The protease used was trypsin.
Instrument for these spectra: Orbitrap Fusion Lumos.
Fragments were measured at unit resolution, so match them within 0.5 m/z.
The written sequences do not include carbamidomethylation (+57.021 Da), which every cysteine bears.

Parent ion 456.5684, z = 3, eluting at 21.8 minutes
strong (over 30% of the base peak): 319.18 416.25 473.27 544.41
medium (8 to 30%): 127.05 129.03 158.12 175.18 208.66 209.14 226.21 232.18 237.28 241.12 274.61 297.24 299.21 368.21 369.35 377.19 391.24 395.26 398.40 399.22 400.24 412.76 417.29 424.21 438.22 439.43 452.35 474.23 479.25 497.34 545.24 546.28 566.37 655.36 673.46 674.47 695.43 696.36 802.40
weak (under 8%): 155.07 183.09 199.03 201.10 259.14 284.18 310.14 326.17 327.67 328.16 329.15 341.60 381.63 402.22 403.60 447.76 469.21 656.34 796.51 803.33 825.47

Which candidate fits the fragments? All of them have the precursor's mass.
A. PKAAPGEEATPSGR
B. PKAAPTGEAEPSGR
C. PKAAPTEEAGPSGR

The answer is C. b and y ions matched in the spectrum: 11 for A, 13 for B and 18 for C.

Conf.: confident
Ion assignments:
473.27 → y5
544.41 → y6
416.25 → y4
319.18 → y3
474.23 → y5 isotope
673.46 → y7
175.18 → y1
368.21 → b4
545.24 → y6 isotope
208.66 → y4++
232.18 → y2
655.36 → y7-H2O
226.21 → b2
695.43 → b7
399.22 → y4-NH3
237.28 → y5++
674.47 → y7 isotope
417.29 → y4 isotope
452.35 → y9++
297.24 → b3
412.76 → b8++
566.37 → b6
158.12 → y1-NH3
802.40 → y8
328.16 → y7-H2O++